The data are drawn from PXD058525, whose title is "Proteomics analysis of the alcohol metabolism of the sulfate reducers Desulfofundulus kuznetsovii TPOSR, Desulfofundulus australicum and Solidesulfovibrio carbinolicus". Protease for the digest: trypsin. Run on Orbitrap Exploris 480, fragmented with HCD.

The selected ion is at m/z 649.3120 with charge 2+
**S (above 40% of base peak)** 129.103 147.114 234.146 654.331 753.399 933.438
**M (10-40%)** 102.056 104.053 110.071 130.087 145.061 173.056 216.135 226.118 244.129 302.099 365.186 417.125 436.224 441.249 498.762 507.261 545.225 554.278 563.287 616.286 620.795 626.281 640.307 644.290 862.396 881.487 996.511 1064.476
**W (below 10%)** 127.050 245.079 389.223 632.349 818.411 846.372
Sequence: GDEDKVFAAMSK
Match probability: 0.99
Calculated mass: 1296.6020 Da
Bond coverage: 11 of 11
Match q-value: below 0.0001
Protein: Elongation factor G (C3Y92_19550, A0A4P6HPS9)
Protein positions: 412-423
Precursor neutral mass: 1296.609 Da
Assignments:
- immonium E, 102.06
- immonium M, 104.05
- y1-H2O, 129.10
- y1-NH3, 130.09
- a2, 145.06
- y1, 147.11
- b2, 173.06
- y2-H2O, 216.14
- y2, 234.15
- DK internal, 244.13
- DE internal, 245.08
- b3, 302.10
- y3, 365.19
- b4, 417.13
- y4, 436.22
- y8 2+, 441.25
- y9 2+, 498.76
- y5, 507.26
- b5, 545.23
- y10-H2O 2+, 554.28
- y10 2+, 563.29
- y11 2+, 620.80
- b6-H2O, 626.28
- p-H2O 2+, 640.31
- b6, 644.29
- y6, 654.33
- y7, 753.40
- b8, 862.40
- y8, 881.49
- b9, 933.44
- y9, 996.51
- b10, 1064.48